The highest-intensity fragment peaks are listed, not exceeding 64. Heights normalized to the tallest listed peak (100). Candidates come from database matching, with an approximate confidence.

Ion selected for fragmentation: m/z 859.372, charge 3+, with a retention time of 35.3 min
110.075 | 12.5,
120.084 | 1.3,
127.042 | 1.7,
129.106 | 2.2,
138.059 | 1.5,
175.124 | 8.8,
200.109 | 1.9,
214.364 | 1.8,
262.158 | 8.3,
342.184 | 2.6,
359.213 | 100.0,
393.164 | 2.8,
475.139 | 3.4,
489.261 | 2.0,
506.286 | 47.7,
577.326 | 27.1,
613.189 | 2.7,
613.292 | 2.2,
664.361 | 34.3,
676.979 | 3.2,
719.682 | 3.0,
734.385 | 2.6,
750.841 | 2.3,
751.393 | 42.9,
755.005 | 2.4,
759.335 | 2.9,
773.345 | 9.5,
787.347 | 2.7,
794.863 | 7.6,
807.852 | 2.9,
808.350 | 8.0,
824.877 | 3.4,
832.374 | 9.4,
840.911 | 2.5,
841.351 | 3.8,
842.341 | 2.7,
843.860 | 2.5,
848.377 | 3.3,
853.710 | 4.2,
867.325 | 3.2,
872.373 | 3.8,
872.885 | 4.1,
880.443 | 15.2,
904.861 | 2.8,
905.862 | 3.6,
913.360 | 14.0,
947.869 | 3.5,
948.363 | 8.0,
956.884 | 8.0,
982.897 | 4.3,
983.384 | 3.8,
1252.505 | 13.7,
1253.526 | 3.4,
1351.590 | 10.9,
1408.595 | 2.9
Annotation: 342.18 [y3-NH3] | 867.33 [b8-NH3] | 904.86 [b16-NH3^2] | 913.36 [b16^2] | 947.87 [b17-H2O^2] | 948.36 [b17-NH3^2] | 956.88 [b17^2]
Peptide call: (+43.01)-TC(+57.02)QGSHVAQAC(+57.02)VGHC(+57.02)ESSAFPSR (0.60); EGM(+15.99)DDFRYGC(+57.02)PSPEDTLVC(+57.02)RR (0.10)

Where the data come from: Organism(s): Homo sapiens. Acquired with HCD fragmentation.